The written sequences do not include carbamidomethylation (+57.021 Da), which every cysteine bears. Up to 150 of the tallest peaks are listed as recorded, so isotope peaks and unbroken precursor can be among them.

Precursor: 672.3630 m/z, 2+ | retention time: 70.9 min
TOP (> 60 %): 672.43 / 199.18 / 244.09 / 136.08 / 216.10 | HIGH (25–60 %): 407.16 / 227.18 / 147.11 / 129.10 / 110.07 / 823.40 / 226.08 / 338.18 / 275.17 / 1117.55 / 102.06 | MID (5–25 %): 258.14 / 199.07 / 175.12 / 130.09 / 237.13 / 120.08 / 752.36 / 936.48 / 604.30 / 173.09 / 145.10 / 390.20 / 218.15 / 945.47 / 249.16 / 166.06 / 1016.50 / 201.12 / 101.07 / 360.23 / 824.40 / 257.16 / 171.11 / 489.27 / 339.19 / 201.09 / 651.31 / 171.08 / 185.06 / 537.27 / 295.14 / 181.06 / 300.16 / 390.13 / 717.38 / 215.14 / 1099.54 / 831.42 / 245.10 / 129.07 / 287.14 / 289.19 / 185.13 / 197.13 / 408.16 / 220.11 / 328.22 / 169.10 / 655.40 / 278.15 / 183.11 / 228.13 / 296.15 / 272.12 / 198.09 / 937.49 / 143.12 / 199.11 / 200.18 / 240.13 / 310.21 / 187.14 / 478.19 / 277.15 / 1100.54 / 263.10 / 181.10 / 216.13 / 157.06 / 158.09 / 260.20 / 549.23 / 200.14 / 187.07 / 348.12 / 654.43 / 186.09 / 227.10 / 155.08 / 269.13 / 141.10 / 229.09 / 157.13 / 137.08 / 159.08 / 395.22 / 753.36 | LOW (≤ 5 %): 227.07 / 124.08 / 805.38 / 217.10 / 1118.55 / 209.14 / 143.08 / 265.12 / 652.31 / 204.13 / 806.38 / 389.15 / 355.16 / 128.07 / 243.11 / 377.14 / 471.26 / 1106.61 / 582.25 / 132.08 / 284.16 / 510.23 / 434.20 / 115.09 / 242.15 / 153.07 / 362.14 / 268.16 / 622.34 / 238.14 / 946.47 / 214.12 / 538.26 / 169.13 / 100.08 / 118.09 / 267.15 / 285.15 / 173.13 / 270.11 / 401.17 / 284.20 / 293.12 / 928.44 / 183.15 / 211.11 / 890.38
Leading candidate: ILTANNLDEAAAK (very strong, 99%)
Modified residues: none | Molecular formula: C57H98N16O21 | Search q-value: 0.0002 | From protein: Succinate--CoA ligase [GDP-forming] subunit beta, mitochondrial (sucg-1, P53589) | Position in protein: 396-408 | Taxon: Caenorhabditis elegans | Order taken from the database: none
Assigned peaks: y1 (147.11), y2 (218.15), y3 (289.19), y4 (360.23), y5 (489.27), y6 (604.30), y7 (717.38), y8 (831.42), y9 (945.47), y10 (1016.50), y11 (1117.55), b2 (227.18), b3 (328.22), y1-H2O (129.10), y1-NH3 (130.09), y2-H2O (200.14), y2-NH3 (201.12), y5-H2O (471.26), y9-NH3 (928.44), y11-H2O (1099.54), b3-H2O (310.21), a2 (199.18), internal AAA (214.12), internal TAN-H2O (269.13), internal EAA (272.12), internal TAN (287.14), imm. E (102.06), a2 isotope (200.18), y9 isotope (946.47), y11-H2O isotope (1100.54), y11 isotope (1118.55)

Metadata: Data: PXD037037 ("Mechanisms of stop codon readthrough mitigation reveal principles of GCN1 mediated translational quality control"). Organisms in this study: Caenorhabditis elegans and Homo sapiens. Proteolytic enzyme: trypsin. MS/MS on Q Exactive HF, fragmentation by HCD.